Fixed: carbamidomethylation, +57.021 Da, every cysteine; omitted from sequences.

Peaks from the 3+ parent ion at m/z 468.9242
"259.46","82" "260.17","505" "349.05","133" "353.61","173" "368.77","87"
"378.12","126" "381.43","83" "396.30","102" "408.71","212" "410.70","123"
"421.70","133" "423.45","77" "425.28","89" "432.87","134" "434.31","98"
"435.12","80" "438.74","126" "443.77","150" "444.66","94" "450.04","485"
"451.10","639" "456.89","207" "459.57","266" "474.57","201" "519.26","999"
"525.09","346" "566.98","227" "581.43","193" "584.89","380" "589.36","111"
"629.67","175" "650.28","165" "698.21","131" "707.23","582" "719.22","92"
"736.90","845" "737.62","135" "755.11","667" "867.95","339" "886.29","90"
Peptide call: ELLTQLGMPFQK, high, 99%
Molecular formula: C64H105N15O18S; Monoisotopic mass: 1403.7483 Da; Precursor mass error: +1.8 ppm; Cleavages seen: 6 of 11; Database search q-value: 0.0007; From protein: Large ribosomal subunit protein uL5 (rplE, A0A2T5IP92); Protein's organism: Trichococcus patagoniensis; Observed mass: 1403.751 Da; Order taken from the database: E1-L3, P9-K12
Matched peaks: 519.26 y4, 755.11 b7, 707.23 y6, 260.17 y4^2, 525.09 y9^2, 474.57 y8^2, 650.28 y5, 443.77 b8^2, 698.21 b6, 378.12 b7^2, 410.70 y7^2, 886.29 b8

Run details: Sample from Trichococcus patagoniensis. Sample details: strain: DSM 18806T; material: cells; treatment: growth at 0 °C; extract: French press lysate, in-gel tryptic digest; fraction: gel slice d. The protease used was trypsin. For these measurements the instrument was LTQ Orbitrap and fragmentation was done by CID. Low-resolution MS/MS; allow 0.5 m/z on fragment masses.